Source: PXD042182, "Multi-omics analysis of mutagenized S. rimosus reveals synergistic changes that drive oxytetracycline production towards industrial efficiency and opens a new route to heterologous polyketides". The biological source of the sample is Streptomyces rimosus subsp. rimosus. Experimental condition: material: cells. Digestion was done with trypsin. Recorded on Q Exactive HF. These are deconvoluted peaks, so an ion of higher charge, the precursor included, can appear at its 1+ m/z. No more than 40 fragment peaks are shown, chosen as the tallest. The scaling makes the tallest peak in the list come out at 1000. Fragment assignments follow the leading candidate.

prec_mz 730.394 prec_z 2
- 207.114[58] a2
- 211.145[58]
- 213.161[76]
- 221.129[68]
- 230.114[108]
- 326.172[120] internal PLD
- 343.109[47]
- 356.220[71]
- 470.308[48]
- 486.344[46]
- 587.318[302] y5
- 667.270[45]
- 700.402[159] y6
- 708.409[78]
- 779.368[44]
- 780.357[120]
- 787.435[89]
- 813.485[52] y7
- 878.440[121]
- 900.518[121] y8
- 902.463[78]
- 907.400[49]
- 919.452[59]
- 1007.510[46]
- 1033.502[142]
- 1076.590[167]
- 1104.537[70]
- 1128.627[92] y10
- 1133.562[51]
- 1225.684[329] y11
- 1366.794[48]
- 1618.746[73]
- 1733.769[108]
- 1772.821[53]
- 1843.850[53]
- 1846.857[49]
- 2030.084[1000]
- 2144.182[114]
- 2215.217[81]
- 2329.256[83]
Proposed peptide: YAPLDSLLPESVR
How sure: 99%
Chemical formula: C66H106N16O21
Matched intensity: 27%
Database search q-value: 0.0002
From protein: DUF5107 domain-containing protein (SRIMR7_07075, A0ABY3YV89)
Species: Streptomyces rimosus